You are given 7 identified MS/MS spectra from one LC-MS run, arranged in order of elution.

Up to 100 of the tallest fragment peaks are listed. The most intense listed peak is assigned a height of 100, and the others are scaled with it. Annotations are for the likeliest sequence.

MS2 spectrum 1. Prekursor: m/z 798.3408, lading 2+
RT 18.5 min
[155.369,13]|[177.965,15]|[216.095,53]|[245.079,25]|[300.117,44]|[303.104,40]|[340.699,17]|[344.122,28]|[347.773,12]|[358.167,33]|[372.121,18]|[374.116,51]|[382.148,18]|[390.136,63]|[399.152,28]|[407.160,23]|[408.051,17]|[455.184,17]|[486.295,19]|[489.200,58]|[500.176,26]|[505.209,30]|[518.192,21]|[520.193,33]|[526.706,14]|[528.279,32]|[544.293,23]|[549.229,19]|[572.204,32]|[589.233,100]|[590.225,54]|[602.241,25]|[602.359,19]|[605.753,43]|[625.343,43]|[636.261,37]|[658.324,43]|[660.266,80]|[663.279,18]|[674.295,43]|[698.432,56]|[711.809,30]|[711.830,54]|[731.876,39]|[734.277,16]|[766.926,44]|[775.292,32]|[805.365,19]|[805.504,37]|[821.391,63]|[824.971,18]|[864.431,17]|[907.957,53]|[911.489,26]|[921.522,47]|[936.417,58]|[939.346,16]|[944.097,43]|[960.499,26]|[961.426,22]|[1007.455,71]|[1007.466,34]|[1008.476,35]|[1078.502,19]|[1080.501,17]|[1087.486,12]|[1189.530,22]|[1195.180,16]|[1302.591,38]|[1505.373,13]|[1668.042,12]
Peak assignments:
| m/z | ion |
|---|---|
| 303.10 | b2 |
| 372.12 | b3-H2O |
| 390.14 | b3 |
| 500.18 | b4-H2O |
| 518.19 | b4 |
| 544.29 | y5 |
| 572.20 | b5-NH3 |
| 589.23 | b5 |
| 658.32 | y6 |
| 660.27 | b6 |
| 711.81 | y13 2+ |
| 775.29 | b7 |
| 821.39 | y7 |
| 936.42 | y8 |
| 1007.46 | y9 |
| 1078.50 | y10 |
| 1189.53 | y11-NH3 |
Sequence: (ac)-MESQAADYNPASRN [very high, 99%]
Mods: acetylation on the N-terminus
Matched intensity: 32%
Source protein: GPI alpha-1,2-mannosyltransferase 3 (Pigb, Q9JJQ0)
Location: 1-14
Order taken from the database: P10-N14

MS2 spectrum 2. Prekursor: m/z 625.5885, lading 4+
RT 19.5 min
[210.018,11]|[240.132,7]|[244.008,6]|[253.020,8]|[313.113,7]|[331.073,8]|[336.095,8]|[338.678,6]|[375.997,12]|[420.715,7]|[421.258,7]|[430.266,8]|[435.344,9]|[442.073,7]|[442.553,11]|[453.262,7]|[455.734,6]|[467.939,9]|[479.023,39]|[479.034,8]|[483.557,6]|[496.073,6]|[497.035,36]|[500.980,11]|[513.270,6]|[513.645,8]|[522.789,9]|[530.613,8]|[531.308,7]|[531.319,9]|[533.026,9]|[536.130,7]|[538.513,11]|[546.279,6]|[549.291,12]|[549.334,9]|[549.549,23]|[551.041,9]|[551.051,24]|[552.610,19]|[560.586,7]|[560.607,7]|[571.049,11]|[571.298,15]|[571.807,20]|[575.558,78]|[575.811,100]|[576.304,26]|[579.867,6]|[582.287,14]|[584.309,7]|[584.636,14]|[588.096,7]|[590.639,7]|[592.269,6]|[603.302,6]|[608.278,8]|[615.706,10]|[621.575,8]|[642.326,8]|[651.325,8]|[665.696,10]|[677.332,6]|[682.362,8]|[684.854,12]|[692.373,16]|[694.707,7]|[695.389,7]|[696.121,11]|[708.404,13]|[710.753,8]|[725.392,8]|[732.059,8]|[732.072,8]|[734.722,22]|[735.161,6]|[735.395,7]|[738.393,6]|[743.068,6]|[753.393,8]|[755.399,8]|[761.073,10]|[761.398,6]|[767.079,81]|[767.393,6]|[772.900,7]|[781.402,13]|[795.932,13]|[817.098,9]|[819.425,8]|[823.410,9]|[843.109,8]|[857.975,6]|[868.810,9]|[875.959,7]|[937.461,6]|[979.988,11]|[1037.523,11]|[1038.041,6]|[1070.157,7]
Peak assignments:
| m/z | ion |
|---|---|
| 421.26 | y8-H2O 2+ |
| 430.27 | y8 2+ |
| 522.79 | y10-NH3 2+ |
| 530.61 | y15 3+ |
| 531.32 | y5 |
| 575.56 | y21 4+ |
| 575.81 | y21 4+ isotope |
| 695.39 | y13 2+ |
| 732.06 | b20 3+ |
| 734.72 | y20 3+ |
| 761.07 | b21 3+ |
| 767.08 | y21 3+ |
Sequence: SLPQLNEKEAAEKDSSKLPKSLS [high, 90%]
Mods: none
Matched intensity: 28%
Source protein: Cdc42 effector protein 4 (Cdc42ep4, Q9JM96)
Location: 116-138
Order taken from the database: S1-L2, Q4-K8, E9-A10, A11-S15, S16-L18, P19-K20, L22-S23

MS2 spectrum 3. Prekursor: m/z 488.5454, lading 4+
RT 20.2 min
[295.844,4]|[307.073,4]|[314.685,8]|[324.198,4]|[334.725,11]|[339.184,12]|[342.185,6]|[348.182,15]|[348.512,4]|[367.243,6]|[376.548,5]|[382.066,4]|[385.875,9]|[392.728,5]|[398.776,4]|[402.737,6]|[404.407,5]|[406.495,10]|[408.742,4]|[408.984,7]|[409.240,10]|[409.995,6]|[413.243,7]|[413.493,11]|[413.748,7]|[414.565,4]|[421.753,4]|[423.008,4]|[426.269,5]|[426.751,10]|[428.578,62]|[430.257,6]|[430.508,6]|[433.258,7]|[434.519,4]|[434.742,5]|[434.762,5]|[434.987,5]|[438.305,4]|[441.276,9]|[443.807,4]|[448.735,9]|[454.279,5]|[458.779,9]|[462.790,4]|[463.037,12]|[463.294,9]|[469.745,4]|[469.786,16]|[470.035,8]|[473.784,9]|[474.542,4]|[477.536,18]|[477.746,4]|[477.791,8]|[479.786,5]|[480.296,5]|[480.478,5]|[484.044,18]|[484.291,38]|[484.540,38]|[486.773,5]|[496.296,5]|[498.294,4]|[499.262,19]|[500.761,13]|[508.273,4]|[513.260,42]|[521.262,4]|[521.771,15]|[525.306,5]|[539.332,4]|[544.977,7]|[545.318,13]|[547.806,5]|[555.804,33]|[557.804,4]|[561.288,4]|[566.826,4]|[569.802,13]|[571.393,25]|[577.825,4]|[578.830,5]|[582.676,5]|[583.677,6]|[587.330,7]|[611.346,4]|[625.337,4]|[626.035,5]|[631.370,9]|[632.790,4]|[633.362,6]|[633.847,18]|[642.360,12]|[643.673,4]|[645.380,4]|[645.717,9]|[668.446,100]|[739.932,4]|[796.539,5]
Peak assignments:
| m/z | ion |
|---|---|
| 314.69 | b5 2+ |
| 334.73 | y6 2+ |
| 348.18 | b8 3+ |
| 367.24 | internal PIR |
| 385.88 | b9 3+ |
| 392.73 | b6 2+ |
| 398.78 | y7 2+ |
| 428.58 | b10 3+ |
| 441.28 | y4-NH3 |
| 448.74 | b7-NH3 2+ |
| 484.04 | parent-H2O 4+ |
| 484.29 | parent-NH3 4+ |
| 484.54 | parent-NH3 4+ isotope |
| 496.30 | b4-NH3 |
| 513.26 | b8-NH3 2+ |
| 521.77 | b8 2+ |
| 569.80 | b9-NH3 2+ |
| 571.39 | y5 |
| 626.04 | b15 3+ |
| 633.36 | b10-H2O 2+ |
| 633.85 | b10-NH3 2+ |
| 642.36 | b10 2+ |
| 668.45 | y6 |
| 796.54 | y7 |
Sequence: RRTVDREELKPIRLLG [high, 90%]
Mods: none
Matched intensity: 49%
Source protein: Carnitine O-palmitoyltransferase 1, liver isoform (Cpt1a, P97742)
Location: 283-298
Order taken from the database: R1-D5, I12-L15

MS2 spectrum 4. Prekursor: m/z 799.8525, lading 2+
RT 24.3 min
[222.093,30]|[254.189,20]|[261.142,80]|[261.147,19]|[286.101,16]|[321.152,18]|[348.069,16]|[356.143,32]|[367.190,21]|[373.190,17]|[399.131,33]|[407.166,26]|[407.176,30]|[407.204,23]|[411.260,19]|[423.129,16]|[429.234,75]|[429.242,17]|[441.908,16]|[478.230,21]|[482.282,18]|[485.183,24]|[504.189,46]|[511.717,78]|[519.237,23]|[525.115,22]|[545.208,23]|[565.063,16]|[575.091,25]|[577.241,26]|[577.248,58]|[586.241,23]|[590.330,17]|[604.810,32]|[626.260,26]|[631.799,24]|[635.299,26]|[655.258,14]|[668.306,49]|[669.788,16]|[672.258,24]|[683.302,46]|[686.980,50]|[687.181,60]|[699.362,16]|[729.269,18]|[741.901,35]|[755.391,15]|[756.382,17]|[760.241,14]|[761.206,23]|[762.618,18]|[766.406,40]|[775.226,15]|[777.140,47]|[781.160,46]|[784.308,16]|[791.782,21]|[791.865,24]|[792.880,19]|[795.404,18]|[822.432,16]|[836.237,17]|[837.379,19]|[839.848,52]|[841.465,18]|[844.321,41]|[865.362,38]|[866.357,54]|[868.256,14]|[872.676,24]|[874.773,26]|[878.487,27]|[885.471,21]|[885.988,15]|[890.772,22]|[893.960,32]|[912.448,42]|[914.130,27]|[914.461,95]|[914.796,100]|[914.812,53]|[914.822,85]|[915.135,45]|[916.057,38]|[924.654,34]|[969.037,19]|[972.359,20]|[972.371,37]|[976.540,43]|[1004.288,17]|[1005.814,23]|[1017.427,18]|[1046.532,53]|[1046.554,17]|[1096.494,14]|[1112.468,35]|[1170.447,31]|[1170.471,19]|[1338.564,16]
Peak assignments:
| m/z | ion |
|---|---|
| 261.14 | y2 |
| 429.23 | y4 |
| 485.18 | b4-H2O |
| 729.27 | b6 |
| 755.39 | y7 |
| 844.32 | b7 |
| 972.37 | b8 |
| 1096.49 | y10 |
| 1170.47 | b10 |
| 1338.56 | b12 |
Sequence: WDSNPEDQPTPAIE [high, 90%]
Mods: none
Matched intensity: 11%
Source protein: Apolipoprotein C-III (Apoc3, P33622)
Location: 85-98
Order taken from the database: W1-N4, P5-E6, P9-T10, P11-A12, I13-E14

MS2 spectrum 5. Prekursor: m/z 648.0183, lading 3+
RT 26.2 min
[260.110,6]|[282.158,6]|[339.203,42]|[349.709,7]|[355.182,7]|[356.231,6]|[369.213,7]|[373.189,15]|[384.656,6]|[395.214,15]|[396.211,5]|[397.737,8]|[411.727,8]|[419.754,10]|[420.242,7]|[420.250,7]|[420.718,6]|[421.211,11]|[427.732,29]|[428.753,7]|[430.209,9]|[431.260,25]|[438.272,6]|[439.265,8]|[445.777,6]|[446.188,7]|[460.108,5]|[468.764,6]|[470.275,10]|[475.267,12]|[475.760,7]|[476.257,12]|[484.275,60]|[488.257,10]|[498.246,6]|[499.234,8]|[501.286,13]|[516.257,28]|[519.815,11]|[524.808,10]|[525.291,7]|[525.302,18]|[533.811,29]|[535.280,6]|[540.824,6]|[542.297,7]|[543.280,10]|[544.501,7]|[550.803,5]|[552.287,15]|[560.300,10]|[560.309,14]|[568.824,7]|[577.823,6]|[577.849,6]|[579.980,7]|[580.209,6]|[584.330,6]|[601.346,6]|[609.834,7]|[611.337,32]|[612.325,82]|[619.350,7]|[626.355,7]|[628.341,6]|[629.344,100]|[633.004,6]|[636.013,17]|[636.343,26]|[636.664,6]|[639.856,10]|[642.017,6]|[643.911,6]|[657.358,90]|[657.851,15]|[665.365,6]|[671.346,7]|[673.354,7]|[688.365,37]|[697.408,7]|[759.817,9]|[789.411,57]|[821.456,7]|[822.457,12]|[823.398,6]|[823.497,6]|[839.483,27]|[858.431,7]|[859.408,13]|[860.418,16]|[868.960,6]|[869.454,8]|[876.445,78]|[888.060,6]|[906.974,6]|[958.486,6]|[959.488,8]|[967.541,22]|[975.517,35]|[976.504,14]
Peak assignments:
| m/z | ion |
|---|---|
| 339.20 | internal PLQ |
| 355.18 | b6-NH3 2+ |
| 373.19 | internal QMI |
| 395.21 | y7 2+ |
| 411.73 | b7-NH3 2+ |
| 420.24 | b7 2+ |
| 430.21 | y8-NH3 2+ |
| 431.26 | y4 |
| 438.27 | internal PLQV |
| 446.19 | internal STQE |
| 475.27 | b8-H2O 2+ |
| 475.76 | b8-NH3 2+ |
| 484.28 | b8 2+ |
| 488.26 | y9 2+ |
| 498.25 | b4-H2O |
| 499.23 | b4-NH3 |
| 501.29 | internal KQMI |
| 516.26 | b4 |
| 524.81 | b9-H2O 2+ |
| 525.29 | b9-NH3 2+ |
| 525.30 | internal PLQVS |
| 533.81 | b9 2+ |
| 542.30 | y5-H2O |
| 543.28 | y5-NH3 |
| 552.29 | y10 2+ |
| 560.30 | y5 |
| 601.35 | a5 |
| 611.34 | b5-H2O |
| 612.33 | b5-NH3 |
| 626.36 | internal PLQVST |
| 629.34 | b5 |
| 642.02 | parent-H2O 3+ |
| 657.36 | y12 2+ |
| 671.35 | y6-NH3 |
| 688.37 | y6 |
| 789.41 | y7 |
| 821.46 | b7-H2O |
| 822.46 | b7-NH3 |
| 839.48 | b7 |
| 858.43 | y8-H2O |
| 859.41 | y8-NH3 |
| 868.96 | b15-NH3 2+ |
| 869.45 | b15-NH3 2+ isotope |
| 876.45 | y8 |
| 958.49 | y9-NH3 |
| 967.54 | b8 |
| 975.52 | y9 |
Sequence: QKQMIPLQVSTQEKNGL [very high, 99%]
Mods: none
Matched intensity: 70%
Source protein: Solute carrier family 22 member 6 (Slc22a6, Q8VC69)
Location: 529-545
Order taken from the database: Q1-M4, P6-L7, K14-L17

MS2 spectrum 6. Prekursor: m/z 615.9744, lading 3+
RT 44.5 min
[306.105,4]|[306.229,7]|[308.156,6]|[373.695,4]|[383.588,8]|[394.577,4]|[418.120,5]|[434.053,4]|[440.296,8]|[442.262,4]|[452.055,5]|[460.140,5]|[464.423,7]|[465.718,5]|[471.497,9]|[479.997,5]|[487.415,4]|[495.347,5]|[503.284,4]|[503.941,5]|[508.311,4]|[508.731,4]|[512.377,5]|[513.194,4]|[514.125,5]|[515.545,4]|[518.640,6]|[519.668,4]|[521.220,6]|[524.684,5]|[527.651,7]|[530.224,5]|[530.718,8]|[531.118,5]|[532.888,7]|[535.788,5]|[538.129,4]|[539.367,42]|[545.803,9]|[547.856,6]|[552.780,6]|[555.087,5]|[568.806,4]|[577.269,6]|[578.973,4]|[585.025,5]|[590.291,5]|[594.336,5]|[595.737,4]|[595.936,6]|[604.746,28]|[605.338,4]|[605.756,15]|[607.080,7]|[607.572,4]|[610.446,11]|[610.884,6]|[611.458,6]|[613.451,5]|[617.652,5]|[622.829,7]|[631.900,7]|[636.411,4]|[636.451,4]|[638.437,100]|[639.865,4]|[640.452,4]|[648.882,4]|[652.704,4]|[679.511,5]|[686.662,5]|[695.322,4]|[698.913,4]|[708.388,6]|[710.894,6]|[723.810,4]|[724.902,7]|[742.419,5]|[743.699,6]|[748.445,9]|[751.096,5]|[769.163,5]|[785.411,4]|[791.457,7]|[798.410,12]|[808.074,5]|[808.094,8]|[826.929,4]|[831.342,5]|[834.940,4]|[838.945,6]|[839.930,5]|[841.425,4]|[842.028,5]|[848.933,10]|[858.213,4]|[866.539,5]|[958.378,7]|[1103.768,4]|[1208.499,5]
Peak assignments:
| m/z | ion |
|---|---|
| 440.30 | b4 |
| 539.37 | b5 |
| 595.74 | y10-H2O 2+ |
| 604.75 | y10 2+ |
| 622.83 | b12-H2O 2+ |
| 638.44 | b6 |
| 798.41 | b14 2+ |
| 839.93 | b15-H2O 2+ |
| 848.93 | b15 2+ |
| 866.54 | b8 |
| 1208.50 | y10 |
Sequence: GRLLVVPMDGSHWFTM [high, 90%]
Mods: none
Matched intensity: 32%
Order taken from the database: G1-L4, P7-M8, D9-F14

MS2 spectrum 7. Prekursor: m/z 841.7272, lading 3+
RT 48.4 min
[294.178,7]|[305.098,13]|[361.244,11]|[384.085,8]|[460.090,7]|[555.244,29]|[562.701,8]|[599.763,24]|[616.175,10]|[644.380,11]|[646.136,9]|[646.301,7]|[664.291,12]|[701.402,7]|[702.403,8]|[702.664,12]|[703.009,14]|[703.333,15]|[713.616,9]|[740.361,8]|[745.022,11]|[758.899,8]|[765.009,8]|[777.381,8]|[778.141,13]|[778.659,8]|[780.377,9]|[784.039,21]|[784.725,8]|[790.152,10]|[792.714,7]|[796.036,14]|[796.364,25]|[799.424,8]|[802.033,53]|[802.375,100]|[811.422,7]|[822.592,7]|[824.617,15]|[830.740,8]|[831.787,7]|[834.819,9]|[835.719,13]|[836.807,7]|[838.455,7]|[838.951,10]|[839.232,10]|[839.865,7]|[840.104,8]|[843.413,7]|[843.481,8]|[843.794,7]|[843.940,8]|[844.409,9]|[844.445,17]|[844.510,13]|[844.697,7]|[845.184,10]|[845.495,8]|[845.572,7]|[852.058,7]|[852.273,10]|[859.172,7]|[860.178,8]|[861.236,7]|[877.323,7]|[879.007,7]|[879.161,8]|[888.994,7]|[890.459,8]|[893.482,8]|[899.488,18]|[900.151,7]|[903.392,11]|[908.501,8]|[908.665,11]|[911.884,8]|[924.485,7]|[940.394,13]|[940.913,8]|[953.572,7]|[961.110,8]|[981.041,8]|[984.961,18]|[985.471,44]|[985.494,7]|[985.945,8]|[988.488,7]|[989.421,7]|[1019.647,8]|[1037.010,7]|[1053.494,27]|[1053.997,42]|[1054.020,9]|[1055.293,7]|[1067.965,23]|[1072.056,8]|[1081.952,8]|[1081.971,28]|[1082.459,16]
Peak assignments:
| m/z | ion |
|---|---|
| 305.10 | b2 |
| 361.24 | y3 |
| 555.24 | b4 |
| 599.76 | b10 2+ |
| 644.38 | y5 |
| 701.40 | y6 |
| 702.66 | y18 3+ |
| 740.36 | y19 3+ |
| 784.04 | y20 3+ |
| 835.72 | parent-H2O 3+ |
| 903.39 | b15-NH3 2+ |
| 911.88 | b15 2+ |
| 940.39 | b16 2+ |
| 984.96 | y17 2+ |
| 1053.49 | y18 2+ |
| 1054.00 | y18 2+ isotope |
| 1081.97 | b18 2+ |
Sequence: (ac)-MMIHGFQSSHQDFSFGPWKLT [high, 90%]
Mods: acetylation on the N-terminus
Matched intensity: 24%
Source protein: TIP41-like protein (Tiprl, Q8BH58)
Location: 1-21
Order taken from the database: G5-H10, Q11-F15, P17-W18, K19-T21

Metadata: Sampled organism(s): Mus musculus. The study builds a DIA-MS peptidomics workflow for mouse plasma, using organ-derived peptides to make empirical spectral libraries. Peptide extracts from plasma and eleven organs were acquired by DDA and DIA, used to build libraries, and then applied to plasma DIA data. Sample conditions: material: kidney; extract: endogenous peptide extract. Which protease was used? None; the peptides were measured undigested. The experiment used timsTOF HT as its mass spectrometer.